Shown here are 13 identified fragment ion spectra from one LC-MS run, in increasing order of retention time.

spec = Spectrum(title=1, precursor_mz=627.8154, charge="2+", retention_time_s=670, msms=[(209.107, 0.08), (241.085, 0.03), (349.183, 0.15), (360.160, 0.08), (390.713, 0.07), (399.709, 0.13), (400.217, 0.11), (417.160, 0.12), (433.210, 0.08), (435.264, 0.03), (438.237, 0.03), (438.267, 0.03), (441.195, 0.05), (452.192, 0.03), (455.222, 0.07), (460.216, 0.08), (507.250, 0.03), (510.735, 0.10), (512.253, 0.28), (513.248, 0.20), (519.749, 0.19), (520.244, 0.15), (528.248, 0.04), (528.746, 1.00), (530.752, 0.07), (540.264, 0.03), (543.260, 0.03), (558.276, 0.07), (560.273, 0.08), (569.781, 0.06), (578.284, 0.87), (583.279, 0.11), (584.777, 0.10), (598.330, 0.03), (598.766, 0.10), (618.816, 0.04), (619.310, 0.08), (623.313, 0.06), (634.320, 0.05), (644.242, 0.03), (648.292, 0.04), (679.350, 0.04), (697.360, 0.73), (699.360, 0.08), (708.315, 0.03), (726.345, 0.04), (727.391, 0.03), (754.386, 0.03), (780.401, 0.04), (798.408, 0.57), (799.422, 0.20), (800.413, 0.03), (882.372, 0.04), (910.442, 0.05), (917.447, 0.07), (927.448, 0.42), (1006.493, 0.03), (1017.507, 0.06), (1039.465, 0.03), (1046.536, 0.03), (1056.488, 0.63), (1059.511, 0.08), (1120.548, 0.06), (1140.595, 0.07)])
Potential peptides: {"VVEETGKYSSR": "99%"}
Molecular formula: C53H87N15O20
Theoretical neutral mass: 1253.6252 Da
Intensity explained: 68%
Cleavages seen: 7 of 10
Source protein: Sulfate adenylyltransferase subunit 2 (cysD, A0A1G5AV49)
Ion assignments: y3 (349.183), y7(2+) (399.709), internal EETG (417.160), y8-H2O(2+) (455.222), y4 (512.253), y9-H2O(2+) (519.749), y9-NH3(2+) (520.244), y9(2+) (528.746), b5-H2O (540.264), b5 (558.276), y10(2+) (578.284), parent-H2O(2+) (618.816), parent-NH3(2+) (619.310), y5-NH3 (623.313), y6-H2O (679.350), y6 (697.360), y7-H2O (780.401), y7 (798.408), y8 (927.448), y9-NH3 (1039.465), y9 (1056.488)

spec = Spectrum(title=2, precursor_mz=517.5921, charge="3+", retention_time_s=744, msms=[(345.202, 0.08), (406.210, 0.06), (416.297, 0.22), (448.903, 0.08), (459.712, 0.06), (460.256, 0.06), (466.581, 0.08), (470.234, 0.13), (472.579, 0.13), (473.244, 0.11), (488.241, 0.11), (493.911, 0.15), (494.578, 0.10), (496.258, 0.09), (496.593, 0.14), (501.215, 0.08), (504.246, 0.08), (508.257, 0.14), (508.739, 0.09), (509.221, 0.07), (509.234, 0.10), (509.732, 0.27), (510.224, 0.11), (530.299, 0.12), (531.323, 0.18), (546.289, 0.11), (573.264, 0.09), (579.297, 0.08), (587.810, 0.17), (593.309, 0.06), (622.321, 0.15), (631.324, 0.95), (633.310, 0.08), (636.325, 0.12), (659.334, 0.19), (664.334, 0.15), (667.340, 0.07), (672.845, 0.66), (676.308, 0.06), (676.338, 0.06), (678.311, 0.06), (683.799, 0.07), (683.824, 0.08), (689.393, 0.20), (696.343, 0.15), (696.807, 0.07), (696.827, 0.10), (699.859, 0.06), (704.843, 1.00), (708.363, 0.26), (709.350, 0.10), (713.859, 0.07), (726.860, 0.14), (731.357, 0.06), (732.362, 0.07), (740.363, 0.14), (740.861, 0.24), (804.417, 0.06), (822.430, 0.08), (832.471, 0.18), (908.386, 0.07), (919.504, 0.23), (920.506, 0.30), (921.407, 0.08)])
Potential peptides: {"AAM[Oxidation]SDRVDSADKLR": "99%"}
Molecular formula: C61H107N21O24S
Theoretical neutral mass: 1549.7519 Da
Intensity explained: 52%
Cleavages seen: 9 of 13
Ion assignments: y6(2+) (345.202), y3 (416.297), y12(3+) (470.234), y13(3+) (493.911), parent-CH4SO(3+) (496.258), parent-CH4SO(3+) iso1 (496.593), y9(2+) (530.299), y4 (531.323), y10-NH3(2+) (579.297), y10(2+) (587.810), y11-H2O(2+) (622.321), y11(2+) (631.324), y12-CH4SO(2+) (672.845), y6 (689.393), y12(2+) (704.843), y13-CH4SO(2+) (708.363), y13-H2O(2+) (731.357), y13(2+) (740.363), y13(2+) iso1 (740.861), y7 (804.417)
Likely interfering peptide: VTGHHTPLYSTNPK, charge 3, m/z 517.93; its peaks: y5 (546.289), b6 (633.310), y6 (709.350), y7 (822.430)

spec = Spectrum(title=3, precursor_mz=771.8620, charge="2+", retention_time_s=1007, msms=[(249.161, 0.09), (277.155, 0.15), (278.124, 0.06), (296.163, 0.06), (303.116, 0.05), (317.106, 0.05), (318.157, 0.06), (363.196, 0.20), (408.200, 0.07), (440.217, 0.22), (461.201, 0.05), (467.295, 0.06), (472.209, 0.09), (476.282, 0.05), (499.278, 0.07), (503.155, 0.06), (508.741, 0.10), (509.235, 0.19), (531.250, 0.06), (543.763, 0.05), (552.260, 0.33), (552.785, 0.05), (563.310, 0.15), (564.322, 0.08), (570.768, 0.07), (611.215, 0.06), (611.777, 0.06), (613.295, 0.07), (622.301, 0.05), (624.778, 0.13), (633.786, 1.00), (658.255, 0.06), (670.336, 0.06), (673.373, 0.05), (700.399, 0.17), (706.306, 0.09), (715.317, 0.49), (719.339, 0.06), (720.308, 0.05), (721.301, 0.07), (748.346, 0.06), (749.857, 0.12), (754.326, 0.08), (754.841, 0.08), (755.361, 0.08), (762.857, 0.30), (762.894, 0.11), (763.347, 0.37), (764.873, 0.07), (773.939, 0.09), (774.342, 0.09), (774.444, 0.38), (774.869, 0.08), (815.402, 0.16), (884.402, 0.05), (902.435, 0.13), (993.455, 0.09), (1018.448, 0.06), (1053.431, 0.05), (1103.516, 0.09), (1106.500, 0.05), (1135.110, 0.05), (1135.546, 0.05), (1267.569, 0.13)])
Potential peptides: {"LYYSNSDHSISTR": "99%"}
Molecular formula: C66H99N19O24
Theoretical neutral mass: 1541.7110 Da
Intensity explained: 58%
Cleavages seen: 10 of 12
Ion assignments: a2 (249.161), b2 (277.155), internal NSD (317.106), y3 (363.196), y7(2+) (408.200), b3 (440.217), y4 (476.282), y9(2+) (508.741), b4-H2O (509.235), y10(2+) (552.260), y5 (563.310), y11-H2O(2+) (624.778), y11(2+) (633.786), y12-H2O(2+) (706.306), y12(2+) (715.317), parent-H2O(2+) (762.857), parent-NH3(2+) (763.347), y7 (815.402), y8 (902.435), y10 (1103.516), b11 (1267.569)

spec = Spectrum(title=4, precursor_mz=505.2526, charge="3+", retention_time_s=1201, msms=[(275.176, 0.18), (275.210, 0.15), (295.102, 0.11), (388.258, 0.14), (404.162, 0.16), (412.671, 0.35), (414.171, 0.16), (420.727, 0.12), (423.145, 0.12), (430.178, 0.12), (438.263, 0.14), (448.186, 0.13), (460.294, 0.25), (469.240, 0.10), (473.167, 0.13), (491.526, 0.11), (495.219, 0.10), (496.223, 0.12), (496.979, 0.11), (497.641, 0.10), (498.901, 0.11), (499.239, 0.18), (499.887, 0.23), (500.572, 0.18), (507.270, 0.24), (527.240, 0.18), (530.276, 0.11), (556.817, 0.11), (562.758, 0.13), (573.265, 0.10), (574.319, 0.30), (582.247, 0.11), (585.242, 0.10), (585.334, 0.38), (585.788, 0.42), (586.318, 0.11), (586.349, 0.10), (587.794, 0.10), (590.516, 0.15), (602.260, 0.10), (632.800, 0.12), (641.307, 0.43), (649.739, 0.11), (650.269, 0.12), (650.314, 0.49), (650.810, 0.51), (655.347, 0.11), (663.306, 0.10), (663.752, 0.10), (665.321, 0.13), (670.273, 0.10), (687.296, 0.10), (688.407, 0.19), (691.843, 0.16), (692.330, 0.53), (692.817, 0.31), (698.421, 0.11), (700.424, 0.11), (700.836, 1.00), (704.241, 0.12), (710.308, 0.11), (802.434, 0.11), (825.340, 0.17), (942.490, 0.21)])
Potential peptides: {"ITENNDEIFYKK": "99%"}
Molecular formula: C68H104N16O23
Theoretical neutral mass: 1512.7460 Da
Intensity explained: 40%
Cleavages seen: 9 of 11
Ion assignments: y2 (275.210), y3 (438.263), y4 (585.334), y9(2+) (585.788), y10-H2O(2+) (641.307), y10(2+) (650.314), y10(2+) iso1 (650.810), b6-NH3 (670.273), b6 (687.296), y11-H2O(2+) (691.843), y11-NH3(2+) (692.330), y5 (698.421), y11(2+) (700.836), y7 (942.490)

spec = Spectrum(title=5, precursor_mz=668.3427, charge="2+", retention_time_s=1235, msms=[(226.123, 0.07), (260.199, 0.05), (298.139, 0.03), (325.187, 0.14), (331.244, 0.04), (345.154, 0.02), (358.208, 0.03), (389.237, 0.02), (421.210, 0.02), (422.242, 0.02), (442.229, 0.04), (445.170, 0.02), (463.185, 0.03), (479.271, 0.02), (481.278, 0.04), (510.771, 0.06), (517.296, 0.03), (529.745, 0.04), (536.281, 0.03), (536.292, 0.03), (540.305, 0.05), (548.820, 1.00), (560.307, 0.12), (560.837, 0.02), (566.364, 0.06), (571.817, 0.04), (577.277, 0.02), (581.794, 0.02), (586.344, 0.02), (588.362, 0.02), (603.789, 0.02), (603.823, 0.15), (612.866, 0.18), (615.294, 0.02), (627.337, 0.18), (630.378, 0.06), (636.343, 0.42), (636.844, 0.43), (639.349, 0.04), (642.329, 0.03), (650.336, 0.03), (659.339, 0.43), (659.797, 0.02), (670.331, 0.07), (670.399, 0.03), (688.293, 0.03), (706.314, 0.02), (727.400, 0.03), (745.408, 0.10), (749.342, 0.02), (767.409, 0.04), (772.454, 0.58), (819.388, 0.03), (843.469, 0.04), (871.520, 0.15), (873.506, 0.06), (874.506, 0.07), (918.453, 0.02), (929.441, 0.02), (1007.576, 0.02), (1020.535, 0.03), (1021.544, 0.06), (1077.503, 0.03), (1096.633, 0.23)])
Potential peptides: {"ESVM[Oxidation]KDLQELK": "99%"}
Molecular formula: C56H98N14O21S
Theoretical neutral mass: 1334.6752 Da
Intensity explained: 39%
Cleavages seen: 9 of 10
Ion assignments: y2 (260.199), b3-H2O (298.139), y3 (389.237), b4-H2O (445.170), b4 (463.185), y8(2+) (510.771), y4 (517.296), b9-H2O(2+) (529.745), y9(2+) (560.307), y10(2+) (603.823), y5 (630.378), parent-CH4SO(2+) (636.343), parent-CH4SO(2+) iso1 (636.844), parent-H2O(2+) (659.339), b6-H2O (688.293), b6 (706.314), y6-H2O (727.400), y6 (745.408), b7 (819.388), y7 (873.506), y7 iso1 (874.506), b8-H2O (929.441), y8 (1020.535)

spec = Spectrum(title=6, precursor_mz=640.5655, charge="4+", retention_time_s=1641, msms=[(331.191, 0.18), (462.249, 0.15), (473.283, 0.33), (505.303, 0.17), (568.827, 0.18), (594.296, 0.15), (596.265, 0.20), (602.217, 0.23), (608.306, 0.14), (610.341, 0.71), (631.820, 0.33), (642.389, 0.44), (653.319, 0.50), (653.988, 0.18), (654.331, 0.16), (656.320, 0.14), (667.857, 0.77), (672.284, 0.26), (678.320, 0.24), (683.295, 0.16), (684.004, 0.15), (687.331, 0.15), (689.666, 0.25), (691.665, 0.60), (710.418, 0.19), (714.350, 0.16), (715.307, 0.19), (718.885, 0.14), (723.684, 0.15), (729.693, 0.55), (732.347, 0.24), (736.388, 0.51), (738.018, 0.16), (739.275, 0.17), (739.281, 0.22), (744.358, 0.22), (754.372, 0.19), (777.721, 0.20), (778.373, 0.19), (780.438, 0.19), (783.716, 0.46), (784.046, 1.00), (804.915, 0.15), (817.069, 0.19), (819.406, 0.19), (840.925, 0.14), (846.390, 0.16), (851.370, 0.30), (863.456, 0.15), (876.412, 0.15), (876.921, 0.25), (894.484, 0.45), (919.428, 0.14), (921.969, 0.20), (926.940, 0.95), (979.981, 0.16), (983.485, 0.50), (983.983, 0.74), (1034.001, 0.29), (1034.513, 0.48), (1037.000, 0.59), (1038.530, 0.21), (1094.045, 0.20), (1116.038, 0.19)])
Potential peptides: {"VMVYTLTDSDTNKDGKIDTSDIK": "90%"}
Molecular formula: C108H179N27O42S
Theoretical neutral mass: 2558.2422 Da
Intensity explained: 23%
Cleavages seen: 7 of 22
Source protein: Putative lipoprotein (BB050_02388, A0A1G5JIE0)
Ion assignments: y4 (462.249), b5 (594.296), y11(2+) (610.341), y6 (678.320), y19(3+) (689.666), y16(2+) (876.412), y16(2+) iso1 (876.921), y17(2+) (926.940), y18(2+) (983.485), y18(2+) iso1 (983.983), y19(2+) (1034.001)

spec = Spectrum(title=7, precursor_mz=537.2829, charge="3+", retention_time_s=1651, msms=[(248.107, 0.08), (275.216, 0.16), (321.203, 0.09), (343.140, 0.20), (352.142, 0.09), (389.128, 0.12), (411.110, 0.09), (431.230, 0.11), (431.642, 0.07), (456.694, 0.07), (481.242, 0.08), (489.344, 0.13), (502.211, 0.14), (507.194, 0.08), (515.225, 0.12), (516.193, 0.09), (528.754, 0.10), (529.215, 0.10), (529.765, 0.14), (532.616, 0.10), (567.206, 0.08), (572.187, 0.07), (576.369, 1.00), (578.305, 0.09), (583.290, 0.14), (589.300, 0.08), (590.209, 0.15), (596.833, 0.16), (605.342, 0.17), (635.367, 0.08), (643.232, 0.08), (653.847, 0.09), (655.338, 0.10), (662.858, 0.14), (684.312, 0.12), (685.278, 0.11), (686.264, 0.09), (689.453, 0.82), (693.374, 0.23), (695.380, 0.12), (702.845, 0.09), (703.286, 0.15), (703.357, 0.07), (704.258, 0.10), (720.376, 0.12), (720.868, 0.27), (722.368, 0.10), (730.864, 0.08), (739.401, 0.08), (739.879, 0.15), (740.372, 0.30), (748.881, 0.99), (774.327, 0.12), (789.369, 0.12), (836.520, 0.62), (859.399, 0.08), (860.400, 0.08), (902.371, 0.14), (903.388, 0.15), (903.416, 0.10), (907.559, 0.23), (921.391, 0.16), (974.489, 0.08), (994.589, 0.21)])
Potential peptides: {"LGDDTNSAFISTLKK": "99%"}
Molecular formula: C70H116N18O25
Theoretical neutral mass: 1608.8359 Da
Intensity explained: 57%
Cleavages seen: 10 of 14
Ion assignments: internal GDDT (389.128), b5 (502.211), y5 (576.369), y11-NH3(2+) (596.833), y11(2+) (605.342), y12-H2O(2+) (653.847), y12(2+) (662.858), b7-H2O (685.278), b7-NH3 (686.264), y6 (689.453), b7 (703.286), y13(2+) (720.376), y14-H2O(2+) (739.879), y14-NH3(2+) (740.372), y14(2+) (748.881), b8 (774.327), y7 (836.520), b9-H2O (903.388), y8 (907.559), b9 (921.391), y9 (994.589)

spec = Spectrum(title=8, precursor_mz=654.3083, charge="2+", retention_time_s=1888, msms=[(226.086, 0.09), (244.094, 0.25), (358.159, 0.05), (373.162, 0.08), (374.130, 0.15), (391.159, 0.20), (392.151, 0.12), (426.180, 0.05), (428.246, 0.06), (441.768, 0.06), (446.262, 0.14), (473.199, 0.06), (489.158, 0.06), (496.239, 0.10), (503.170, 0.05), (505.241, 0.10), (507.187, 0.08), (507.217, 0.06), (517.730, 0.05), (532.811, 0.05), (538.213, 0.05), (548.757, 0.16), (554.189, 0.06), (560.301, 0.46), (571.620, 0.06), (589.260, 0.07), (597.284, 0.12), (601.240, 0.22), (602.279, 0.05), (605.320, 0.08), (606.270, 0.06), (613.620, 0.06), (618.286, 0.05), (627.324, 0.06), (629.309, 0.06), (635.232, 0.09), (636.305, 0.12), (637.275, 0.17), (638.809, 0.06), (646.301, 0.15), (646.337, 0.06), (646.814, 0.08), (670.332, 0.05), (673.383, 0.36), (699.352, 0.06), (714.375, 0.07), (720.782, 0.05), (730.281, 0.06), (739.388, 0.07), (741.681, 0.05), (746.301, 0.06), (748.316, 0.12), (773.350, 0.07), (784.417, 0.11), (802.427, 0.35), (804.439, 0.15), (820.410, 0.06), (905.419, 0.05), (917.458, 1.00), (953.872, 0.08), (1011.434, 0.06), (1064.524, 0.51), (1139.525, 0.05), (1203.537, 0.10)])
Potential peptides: {"NEFDELNEIGK": "99%"}
Molecular formula: C56H86N14O22
Theoretical neutral mass: 1306.6041 Da
Intensity explained: 53%
Cleavages seen: 7 of 10
Ion assignments: b2-H2O (226.086), b2 (244.094), internal DEL (358.159), b3-NH3 (374.130), b3 (391.159), y4-H2O (428.246), y4 (446.262), b4-NH3 (489.158), y5 (560.301), y10(2+) (597.284), b5 (635.232), y6 (673.383), b6 (748.316), y7-H2O (784.417), y7 (802.427), y8 (917.458), y9 (1064.524)

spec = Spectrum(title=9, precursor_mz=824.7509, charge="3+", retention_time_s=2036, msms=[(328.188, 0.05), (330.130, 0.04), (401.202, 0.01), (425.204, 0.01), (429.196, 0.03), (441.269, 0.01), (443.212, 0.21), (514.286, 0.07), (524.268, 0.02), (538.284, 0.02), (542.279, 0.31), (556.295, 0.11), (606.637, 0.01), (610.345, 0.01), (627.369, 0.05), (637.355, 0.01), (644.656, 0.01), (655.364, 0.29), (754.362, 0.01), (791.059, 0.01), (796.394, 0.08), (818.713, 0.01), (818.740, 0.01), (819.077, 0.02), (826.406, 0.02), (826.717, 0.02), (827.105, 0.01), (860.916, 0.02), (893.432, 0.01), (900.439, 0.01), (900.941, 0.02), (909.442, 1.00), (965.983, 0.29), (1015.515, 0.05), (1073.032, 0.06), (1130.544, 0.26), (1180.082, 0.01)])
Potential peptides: {"LVDDVIPEPLGGAHYDRETTFK": "90%"}
Molecular formula: C111H170N28O36
Theoretical neutral mass: 2471.2333 Da
Intensity explained: 91%
Cleavages seen: 8 of 21
Source protein: Acetyl-coenzyme A carboxylase carboxyl transferase subunit alpha (accA, A0ABY0M121)
Ion assignments: b3 (328.188), internal VDD (330.130), b4-H2O (425.204), internal VDDV (429.196), b4 (443.212), a5 (514.286), b5-H2O (524.268), b5 (542.279), a6 (627.369), b6-H2O (637.355), b6 (655.364), y14(2+) (796.394), parent-H2O(3+) (818.740), parent-NH3(3+) (819.077), y15(2+) (860.916), y16-H2O(2+) (900.439), y16-H2O(2+) iso1 (900.941), y16(2+) (909.442), y17(2+) (965.983), y18(2+) (1015.515), y19(2+) (1073.032), y20(2+) (1130.544), y21(2+) (1180.082)

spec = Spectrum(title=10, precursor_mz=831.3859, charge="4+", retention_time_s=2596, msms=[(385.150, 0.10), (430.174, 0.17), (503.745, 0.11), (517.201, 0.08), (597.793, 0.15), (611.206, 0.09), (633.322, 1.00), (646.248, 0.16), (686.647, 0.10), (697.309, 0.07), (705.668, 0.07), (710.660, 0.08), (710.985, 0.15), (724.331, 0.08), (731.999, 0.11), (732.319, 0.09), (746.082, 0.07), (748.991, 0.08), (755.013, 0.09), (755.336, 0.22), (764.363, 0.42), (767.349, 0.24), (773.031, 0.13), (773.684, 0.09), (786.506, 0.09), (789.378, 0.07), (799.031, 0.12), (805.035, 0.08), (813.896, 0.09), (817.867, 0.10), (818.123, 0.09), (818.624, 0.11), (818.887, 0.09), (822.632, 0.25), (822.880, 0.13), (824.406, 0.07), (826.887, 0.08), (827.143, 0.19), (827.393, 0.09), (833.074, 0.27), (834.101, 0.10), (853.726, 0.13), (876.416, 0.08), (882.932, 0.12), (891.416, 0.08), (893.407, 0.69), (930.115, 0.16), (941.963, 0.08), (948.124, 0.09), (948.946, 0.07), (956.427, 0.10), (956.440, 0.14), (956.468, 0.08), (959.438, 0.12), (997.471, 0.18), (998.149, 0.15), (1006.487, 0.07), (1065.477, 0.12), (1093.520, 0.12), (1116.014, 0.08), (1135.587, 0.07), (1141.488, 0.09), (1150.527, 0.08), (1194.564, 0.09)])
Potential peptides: {"EGFNSEEASEVIHKEIEEATSLEMPM[Oxidation]LEK": "90%"}
Molecular formula: C141H224N34O54S2
Theoretical neutral mass: 3321.5269 Da
Intensity explained: 46%
Cleavages seen: 9 of 28
Ion assignments: b4-H2O (430.174), y8(2+) (503.745), b5-H2O (517.201), y10(2+) (597.793), y5 (633.322), b6-H2O (646.248), b18(3+) (686.647), y6 (764.363), y14(2+) (818.887), parent-H2O(4+) (826.887), parent-H2O(4+) iso1 (827.143), parent-H2O(4+) iso2 (827.393), b23(3+) (853.726), b16-H2O(2+) (891.416), y7 (893.407), y24(3+) (930.115), b17-NH3(2+) (956.440), y8 (1006.487), y9 (1093.520), y10 (1194.564)

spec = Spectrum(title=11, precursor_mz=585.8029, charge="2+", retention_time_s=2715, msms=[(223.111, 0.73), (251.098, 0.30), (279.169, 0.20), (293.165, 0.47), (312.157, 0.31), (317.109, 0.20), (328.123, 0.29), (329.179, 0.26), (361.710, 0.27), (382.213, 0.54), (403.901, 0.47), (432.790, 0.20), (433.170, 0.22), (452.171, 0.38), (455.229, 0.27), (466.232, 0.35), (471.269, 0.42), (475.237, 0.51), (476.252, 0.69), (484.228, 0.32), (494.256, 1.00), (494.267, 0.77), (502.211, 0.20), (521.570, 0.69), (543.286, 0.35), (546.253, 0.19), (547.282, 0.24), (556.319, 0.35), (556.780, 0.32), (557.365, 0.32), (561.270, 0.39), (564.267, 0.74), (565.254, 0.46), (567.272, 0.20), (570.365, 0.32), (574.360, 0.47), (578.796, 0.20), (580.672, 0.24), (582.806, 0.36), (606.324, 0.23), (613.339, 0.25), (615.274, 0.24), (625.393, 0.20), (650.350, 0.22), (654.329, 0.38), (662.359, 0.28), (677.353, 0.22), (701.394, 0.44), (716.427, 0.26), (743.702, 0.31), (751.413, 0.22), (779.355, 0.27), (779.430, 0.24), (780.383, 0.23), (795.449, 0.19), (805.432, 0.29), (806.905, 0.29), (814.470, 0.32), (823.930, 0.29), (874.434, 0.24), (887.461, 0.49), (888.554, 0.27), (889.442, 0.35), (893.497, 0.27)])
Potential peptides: {"SYELAIQSFL": "90%"}
Molecular formula: C55H83N11O17
Theoretical neutral mass: 1169.5968 Da
Intensity explained: 19%
Cleavages seen: 4 of 9
Source protein: 3-dehydroquinate dehydratase (aroQ, A0A1G5JFZ9)
Ion assignments: a2 (223.111), b2 (251.098), y2 (279.169), y4-H2O (476.252), y4 (494.256), b5-H2O (546.253), b5 (564.267), b6 (677.353), b8-H2O (874.434)

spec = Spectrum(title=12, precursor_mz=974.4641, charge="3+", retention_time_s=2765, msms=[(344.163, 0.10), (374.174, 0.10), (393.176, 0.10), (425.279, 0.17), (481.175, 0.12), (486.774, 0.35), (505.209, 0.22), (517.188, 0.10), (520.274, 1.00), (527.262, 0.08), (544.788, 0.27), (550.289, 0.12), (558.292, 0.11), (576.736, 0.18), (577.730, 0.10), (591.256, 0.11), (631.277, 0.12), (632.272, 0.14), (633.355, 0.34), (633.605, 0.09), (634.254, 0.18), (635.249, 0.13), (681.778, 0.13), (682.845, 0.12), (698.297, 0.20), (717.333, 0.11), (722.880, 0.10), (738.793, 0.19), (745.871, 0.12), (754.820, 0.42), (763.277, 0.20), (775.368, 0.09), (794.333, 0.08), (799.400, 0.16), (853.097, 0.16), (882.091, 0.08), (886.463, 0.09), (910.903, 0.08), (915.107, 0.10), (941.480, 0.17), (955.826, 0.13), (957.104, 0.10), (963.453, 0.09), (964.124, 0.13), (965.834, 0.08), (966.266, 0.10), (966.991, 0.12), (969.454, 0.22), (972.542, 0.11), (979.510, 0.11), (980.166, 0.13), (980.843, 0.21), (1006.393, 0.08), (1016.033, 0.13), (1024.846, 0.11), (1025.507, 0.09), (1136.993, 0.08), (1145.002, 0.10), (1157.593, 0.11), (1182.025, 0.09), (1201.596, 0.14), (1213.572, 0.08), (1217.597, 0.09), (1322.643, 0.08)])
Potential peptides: {"NDQFEEQNFLNEVLDNPELIPEFK": "90%"}
Molecular formula: C131H193N31O45
Theoretical neutral mass: 2920.3767 Da
Intensity explained: 29%
Cleavages seen: 8 of 23
Ion assignments: internal PEF (374.174), y8(2+) (486.774), b4 (505.209), y4 (520.274), y5 (633.355), b5 (634.254), b6 (763.277), y8 (972.542), y17(2+) (1016.033), y10 (1201.596)

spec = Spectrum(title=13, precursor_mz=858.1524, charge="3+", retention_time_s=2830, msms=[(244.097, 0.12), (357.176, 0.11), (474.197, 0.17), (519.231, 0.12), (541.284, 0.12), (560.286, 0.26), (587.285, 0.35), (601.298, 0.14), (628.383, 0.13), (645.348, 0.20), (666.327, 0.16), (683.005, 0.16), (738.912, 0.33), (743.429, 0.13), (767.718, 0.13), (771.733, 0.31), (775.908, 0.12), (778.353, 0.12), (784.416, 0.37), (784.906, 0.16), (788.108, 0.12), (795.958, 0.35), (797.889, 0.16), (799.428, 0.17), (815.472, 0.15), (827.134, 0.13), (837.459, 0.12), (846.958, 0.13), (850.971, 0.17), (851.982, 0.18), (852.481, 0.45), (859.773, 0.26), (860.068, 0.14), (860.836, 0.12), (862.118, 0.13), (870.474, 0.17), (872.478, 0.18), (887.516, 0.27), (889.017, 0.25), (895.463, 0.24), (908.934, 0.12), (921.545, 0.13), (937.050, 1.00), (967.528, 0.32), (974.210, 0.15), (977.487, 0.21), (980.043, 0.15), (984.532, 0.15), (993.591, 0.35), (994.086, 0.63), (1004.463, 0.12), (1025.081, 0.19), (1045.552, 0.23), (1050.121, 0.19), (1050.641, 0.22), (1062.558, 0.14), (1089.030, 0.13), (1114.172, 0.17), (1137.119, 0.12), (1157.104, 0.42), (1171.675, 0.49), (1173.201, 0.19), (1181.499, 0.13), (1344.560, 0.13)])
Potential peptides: {"MVDQLLVAILSNGHVLLEGVPGVAK": "90%"}
Molecular formula: C116H198N30O33S
Theoretical neutral mass: 2571.4458 Da
Intensity explained: 36%
Cleavages seen: 9 of 24
Ion assignments: internal DQL (357.176), b4 (474.197), b5 (587.285), y15(2+) (738.912), b7 (799.428), b16(2+) (852.481), b8 (870.474), y18(2+) (887.516), y19(2+) (937.050), y20(2+) (993.591), y20(2+) iso1 (994.086), y21(2+) (1050.121), y22(2+) (1114.172), y23(2+) (1171.675)

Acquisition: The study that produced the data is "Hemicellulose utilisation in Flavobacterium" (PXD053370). The sample under study is from Flavobacterium sp. F52. Recorded for this sample: strain: DSM2064 (UW101); material: whole cells; medium: minimal A medium with glucose. For digestion, trypsin was used. Note that the instrument was Orbitrap Fusion.